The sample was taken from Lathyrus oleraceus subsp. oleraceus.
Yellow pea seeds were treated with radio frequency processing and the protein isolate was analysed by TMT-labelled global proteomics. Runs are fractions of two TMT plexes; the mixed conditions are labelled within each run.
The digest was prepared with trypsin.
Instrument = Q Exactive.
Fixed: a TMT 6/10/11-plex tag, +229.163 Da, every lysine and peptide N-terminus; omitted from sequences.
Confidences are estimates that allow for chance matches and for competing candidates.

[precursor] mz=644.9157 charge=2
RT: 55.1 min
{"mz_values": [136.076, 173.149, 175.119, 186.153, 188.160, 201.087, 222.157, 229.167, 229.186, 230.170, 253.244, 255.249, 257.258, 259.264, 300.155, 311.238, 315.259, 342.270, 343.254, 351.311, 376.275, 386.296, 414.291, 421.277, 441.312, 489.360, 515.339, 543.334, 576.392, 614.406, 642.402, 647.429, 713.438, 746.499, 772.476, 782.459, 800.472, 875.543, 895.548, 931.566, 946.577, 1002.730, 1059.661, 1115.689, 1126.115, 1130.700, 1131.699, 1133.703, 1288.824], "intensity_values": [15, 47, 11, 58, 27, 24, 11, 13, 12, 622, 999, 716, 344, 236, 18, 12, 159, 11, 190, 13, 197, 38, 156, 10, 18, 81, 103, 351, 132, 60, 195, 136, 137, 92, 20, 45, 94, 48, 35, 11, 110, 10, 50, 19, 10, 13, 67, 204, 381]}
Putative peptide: LAEVASLK (prob. 0.99)
Modified residues: only the fixed ones
Theoretical neutral mass: 1287.8168 Da
Cleavages seen: 7 of 7
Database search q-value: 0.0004
Protein match: Glucose-6-phosphate isomerase (KIW84_011990, A0A9D5BGD5)
Organism: Pisum sativum
Observed mass: 1287.817 Da
Ions assigned:
whole tag 230.170
precursor 1288.824
b3 543.334
y1 376.275
b4 642.402
b1 343.254
a1 315.259
b2 414.291
b5 713.438
y4 647.429
y3 576.392
y7 946.577
a3 515.339
b6 800.472
y5 746.499
y2 489.360
a4 614.406
y6 875.543
b6-H2O 782.459
a2 386.296
b7-H2O 895.548
a6 772.476
internal AEV 300.155